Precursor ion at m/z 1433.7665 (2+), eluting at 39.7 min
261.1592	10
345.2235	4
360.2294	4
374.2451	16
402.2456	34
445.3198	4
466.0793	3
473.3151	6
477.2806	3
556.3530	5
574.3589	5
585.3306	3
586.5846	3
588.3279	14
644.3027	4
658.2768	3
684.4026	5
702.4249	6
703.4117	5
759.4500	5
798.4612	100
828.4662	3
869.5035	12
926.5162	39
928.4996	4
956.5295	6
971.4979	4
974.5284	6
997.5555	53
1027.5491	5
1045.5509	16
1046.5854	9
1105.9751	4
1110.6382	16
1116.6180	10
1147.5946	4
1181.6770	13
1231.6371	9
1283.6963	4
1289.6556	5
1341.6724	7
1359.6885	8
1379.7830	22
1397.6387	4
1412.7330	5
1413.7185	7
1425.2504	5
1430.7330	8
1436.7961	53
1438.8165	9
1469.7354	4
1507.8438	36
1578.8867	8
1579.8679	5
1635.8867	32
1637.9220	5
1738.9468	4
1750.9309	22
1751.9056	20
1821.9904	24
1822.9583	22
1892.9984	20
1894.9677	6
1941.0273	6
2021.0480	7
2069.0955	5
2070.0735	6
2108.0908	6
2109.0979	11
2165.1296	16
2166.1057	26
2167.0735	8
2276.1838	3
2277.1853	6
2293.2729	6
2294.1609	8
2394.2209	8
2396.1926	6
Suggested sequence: LFLVTQGSQAADGAAGPTAIAGAPLWGLGR [near certain, 99%]
Molecular formula: C129H204N36O38; Precursor mass error: +1.6 ppm; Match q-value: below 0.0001; Neutral mass: 2865.518 Da
Ion assignments: b2 at 261.1592, y3 at 345.2235, internal-FLV at 360.2294, b3 at 374.2451, y4 at 402.2456, a4 at 445.3198, b4 at 473.3151, b5-H2O at 556.3530, b5 at 574.3589, y5 at 588.3279, b6-H2O at 684.4026, b6 at 702.4249, b7 at 759.4500, y7 at 798.4612, b8-H2O at 828.4662, y8 at 869.5035, y9 at 926.5162, b9-H2O at 956.5295, b9 at 974.5284, y10 at 997.5555, b10-H2O at 1027.5491, b10 at 1045.5509, y11 at 1110.6382, b11 at 1116.6180, y12 at 1181.6770, b12 at 1231.6371, b14-H2O at 1341.6724, b14 at 1359.6885, y14 at 1379.7830, b15-H2O at 1412.7330, b15-NH3 at 1413.7185, p-NH3++ at 1425.2504, b15 at 1430.7330, y15 at 1436.7961, b16-H2O at 1469.7354, y16 at 1507.8438, y17 at 1578.8867, y18 at 1635.8867, y19 at 1750.9309, y20 at 1821.9904, y21 at 1892.9984, b21 at 1941.0273, y22 at 2021.0480, b23 at 2069.0955, y23 at 2108.0908, y23 M+1 at 2109.0979, y24 at 2165.1296, b24 at 2166.1057, y25-NH3 at 2276.1838, y25-NH3 M+1 at 2277.1853, y26 at 2394.2209

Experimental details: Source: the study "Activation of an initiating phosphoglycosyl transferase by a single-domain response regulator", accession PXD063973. Species sampled: Myxococcus xanthus DK 1622. Experimental condition: strain: DK1622 background; material: cells. Protease used: trypsin. Instrument used: Orbitrap Exploris 480. Fragmentation used: HCD.